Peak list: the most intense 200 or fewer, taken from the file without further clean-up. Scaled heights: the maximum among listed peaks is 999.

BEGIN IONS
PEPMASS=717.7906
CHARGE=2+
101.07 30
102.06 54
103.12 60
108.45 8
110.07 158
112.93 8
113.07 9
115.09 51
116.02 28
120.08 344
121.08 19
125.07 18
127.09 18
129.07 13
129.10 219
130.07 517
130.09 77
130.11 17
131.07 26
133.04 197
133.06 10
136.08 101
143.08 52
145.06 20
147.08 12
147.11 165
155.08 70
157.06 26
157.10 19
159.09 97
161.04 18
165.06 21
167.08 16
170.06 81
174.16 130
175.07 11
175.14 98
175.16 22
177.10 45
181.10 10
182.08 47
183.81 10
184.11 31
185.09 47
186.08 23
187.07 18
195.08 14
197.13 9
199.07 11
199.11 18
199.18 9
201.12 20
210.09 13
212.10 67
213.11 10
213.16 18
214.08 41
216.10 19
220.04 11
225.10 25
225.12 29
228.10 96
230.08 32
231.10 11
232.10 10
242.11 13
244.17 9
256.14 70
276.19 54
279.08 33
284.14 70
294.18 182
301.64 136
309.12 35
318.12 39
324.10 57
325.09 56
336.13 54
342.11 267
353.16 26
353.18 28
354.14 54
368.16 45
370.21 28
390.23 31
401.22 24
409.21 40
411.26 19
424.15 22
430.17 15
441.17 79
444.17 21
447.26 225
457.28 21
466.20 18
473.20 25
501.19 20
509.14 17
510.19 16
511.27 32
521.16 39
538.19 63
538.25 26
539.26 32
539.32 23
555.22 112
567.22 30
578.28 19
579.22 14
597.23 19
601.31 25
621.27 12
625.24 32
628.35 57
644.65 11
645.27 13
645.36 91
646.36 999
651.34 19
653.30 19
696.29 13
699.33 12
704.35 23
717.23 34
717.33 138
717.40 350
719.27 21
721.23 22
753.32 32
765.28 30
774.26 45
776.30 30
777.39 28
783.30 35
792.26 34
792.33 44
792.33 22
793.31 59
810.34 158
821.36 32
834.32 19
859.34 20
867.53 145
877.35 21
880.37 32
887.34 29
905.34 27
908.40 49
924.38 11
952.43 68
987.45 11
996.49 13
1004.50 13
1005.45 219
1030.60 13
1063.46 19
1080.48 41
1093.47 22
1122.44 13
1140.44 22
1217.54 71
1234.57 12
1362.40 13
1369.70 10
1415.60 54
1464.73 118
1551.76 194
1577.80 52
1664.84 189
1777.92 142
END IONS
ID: NPNDNPTGPWC[Carbamidomethyl]Y - near certain
PTMs: carbamidomethylation on C11 | Chemical formula: C62H83N17O21S | Intensity explained: 16% | Bonds covered: 7 of 11 | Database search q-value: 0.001 | Protein's organism: Xenopus laevis | Observed mass: 1433.567 Da | Order taken from the database: N1-P2, N3-D4, P6-T7, P9-W10
Explained peaks: y2 342.11; C(cam) immonium 133.04; b8 810.34; b5 555.22; Y immonium 136.08; W immonium 159.09; b4 441.17; b2 212.10; b5-NH3 538.19; b8-NH3 793.31; y2-H2O 324.10; y1 182.08; b8-H2O 792.33; b3-NH3 309.12; y7 880.37; b7 753.32; y4 625.24; a2 184.11; b4-NH3 424.15; b10 1093.47; b2-NH3 195.08; b2 isotope 213.11

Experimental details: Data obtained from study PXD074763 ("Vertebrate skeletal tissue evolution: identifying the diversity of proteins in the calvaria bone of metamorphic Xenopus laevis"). This one is from Xenopus laevis. The proteins underwent trypsin digestion. Instrument: Q Exactive HF-X. Where isotope peaks gave a fragment's charge, it was converted to its singly charged m/z.